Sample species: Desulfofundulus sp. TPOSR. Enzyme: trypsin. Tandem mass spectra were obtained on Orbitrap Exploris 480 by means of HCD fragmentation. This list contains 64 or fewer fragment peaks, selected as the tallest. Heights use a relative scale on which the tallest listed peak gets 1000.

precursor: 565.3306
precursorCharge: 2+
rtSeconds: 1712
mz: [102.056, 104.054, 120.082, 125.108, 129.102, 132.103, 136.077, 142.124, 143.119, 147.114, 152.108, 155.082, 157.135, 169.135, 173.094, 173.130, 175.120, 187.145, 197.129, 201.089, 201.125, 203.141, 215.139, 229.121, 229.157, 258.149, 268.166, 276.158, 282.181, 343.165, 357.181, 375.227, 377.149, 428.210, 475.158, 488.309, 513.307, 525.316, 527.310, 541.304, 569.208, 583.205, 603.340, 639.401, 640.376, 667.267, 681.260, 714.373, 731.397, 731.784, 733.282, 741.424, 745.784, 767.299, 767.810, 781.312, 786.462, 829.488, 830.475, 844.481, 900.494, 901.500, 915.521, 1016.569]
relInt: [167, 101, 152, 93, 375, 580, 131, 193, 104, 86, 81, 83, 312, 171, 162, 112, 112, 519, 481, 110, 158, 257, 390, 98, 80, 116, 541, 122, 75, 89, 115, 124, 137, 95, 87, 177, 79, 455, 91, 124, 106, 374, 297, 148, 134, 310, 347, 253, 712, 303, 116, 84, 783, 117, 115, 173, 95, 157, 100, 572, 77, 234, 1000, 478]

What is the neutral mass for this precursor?
Neutral mass = 2 × (m/z − 1.00728) = 1128.647 Da.

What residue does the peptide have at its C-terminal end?
K = lysine.

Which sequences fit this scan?
LTAIQDLVEK
Reliability: 99%

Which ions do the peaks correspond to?
102.056 -> imm E, 129.102 -> y(1)-H2O, 147.114 -> y(1), 155.082 -> internal TA-H2O, 173.094 -> internal TA, 187.145 -> a(2), 197.129 -> b(2)-H2O, 201.125 -> internal DL-CO, 215.139 -> b(2), 229.121 -> internal DL, 258.149 -> y(2)-H2O, 268.166 -> b(3)-H2O, 276.158 -> y(2), 357.181 -> internal IQD, 375.227 -> y(3), 488.309 -> y(4), 603.340 -> y(5), 714.373 -> y(6)-NH3, 731.397 -> y(6), 844.481 -> y(7), 915.521 -> y(8), 1016.569 -> y(9)

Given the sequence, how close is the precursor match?
A theoretical m/z of 565.3268 puts the error at +6.7 ppm.

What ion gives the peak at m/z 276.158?
Identity of m/z 276.158: y(2) - the last 2 residues (EK), charge 1+.

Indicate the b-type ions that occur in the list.
b2.